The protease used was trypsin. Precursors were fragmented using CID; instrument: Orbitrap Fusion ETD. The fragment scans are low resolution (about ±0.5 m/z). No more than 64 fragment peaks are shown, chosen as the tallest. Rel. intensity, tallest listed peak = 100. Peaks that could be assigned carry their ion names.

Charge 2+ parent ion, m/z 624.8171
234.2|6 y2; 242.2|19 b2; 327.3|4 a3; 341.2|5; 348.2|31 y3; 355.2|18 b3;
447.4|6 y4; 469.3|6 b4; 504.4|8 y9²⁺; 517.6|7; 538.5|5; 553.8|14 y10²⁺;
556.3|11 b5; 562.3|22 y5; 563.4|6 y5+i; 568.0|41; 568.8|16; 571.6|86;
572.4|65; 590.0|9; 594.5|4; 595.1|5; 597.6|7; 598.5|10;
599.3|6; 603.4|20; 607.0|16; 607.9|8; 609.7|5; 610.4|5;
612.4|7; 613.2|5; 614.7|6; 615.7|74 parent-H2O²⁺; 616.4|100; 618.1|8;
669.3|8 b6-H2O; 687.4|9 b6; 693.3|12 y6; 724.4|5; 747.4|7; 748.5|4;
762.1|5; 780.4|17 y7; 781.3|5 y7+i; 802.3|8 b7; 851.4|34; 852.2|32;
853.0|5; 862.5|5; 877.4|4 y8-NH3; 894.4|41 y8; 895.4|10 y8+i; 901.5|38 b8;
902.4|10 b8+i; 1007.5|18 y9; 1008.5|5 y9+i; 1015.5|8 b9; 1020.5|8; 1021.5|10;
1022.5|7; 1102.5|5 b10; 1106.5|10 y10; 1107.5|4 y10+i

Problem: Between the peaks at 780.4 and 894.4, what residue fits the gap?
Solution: The observed gap, 114.0, agrees with the residue mass of asparagine (N), 114.0.

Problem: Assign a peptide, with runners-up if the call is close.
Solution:
#1 (+43.01)-VVLNSMDVNSK: 0.90

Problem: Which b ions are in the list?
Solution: b2, b3, b4, b5, b6, b7, b8, b9 and b10.